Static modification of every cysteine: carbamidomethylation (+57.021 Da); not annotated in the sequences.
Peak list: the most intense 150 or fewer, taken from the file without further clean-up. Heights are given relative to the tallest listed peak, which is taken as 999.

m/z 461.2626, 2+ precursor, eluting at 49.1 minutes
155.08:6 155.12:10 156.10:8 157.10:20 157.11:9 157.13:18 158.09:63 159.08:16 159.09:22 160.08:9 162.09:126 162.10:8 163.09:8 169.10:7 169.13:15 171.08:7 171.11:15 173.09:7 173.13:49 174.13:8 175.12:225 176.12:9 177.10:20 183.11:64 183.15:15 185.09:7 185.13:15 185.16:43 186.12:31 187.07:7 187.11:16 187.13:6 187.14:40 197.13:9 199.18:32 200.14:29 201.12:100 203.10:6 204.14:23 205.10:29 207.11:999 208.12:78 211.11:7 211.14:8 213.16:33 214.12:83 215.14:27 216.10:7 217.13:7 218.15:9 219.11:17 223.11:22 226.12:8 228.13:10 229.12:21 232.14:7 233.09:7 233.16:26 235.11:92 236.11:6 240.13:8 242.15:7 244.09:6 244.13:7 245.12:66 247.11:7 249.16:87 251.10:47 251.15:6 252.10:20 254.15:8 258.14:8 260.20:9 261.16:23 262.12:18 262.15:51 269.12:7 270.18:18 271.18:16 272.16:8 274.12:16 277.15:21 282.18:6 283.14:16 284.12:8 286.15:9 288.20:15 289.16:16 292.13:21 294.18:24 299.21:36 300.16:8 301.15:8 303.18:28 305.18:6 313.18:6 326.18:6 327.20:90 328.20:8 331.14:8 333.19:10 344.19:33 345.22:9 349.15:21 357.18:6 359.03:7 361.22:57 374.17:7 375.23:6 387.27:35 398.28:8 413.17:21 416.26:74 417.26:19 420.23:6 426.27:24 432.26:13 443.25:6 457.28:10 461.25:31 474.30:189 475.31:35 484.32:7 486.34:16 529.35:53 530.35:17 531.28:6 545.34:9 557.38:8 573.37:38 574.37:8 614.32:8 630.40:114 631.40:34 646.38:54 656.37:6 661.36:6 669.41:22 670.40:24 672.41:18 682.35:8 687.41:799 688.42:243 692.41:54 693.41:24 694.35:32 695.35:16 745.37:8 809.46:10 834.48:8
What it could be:
#1 SFGGVLVSR (99%)
Mods: none; Intensity explained: 64%; Residues the ladder does not order: none
Fragment ions: internal GV (157.10); y1-H2O (157.11); y1-NH3 (158.09); internal VS-H2O (169.10); y1 (175.12); y1 isotope (176.12); internal FG-CO (177.10); internal VL-CO (185.16); internal VS (187.11); internal FG (205.10); a2 (207.11); a2 isotope (208.12); internal VL (213.16); internal GGV (214.12); b2 (235.11); b2 isotope (236.11); y2-NH3 (245.12); internal FGG (262.12); y2 (262.15); internal GVL (270.18); b3-H2O (274.12); b3 (292.13); internal GGVL (327.20); internal GGVL isotope (328.20); b4-H2O (331.14); y3-NH3 (344.19); b4 (349.15); y3 (361.22); y4-NH3 (457.28); y4 (474.30); y4 isotope (475.31); y5 (573.37); y5 isotope (574.37); y6 (630.40); y6 isotope (631.40); y7-H2O (669.41); y7 (687.41); y7 isotope (688.42); y8 (834.48)

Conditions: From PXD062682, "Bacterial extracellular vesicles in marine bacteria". Recorded for this sample: organism: marine metagenome; setting: surface seawater, about 6 m depth, South Pacific Ocean. Digestion protease: trypsin. The peptide ions were fragmented by HCD; the mass spectrometer was Q Exactive HF.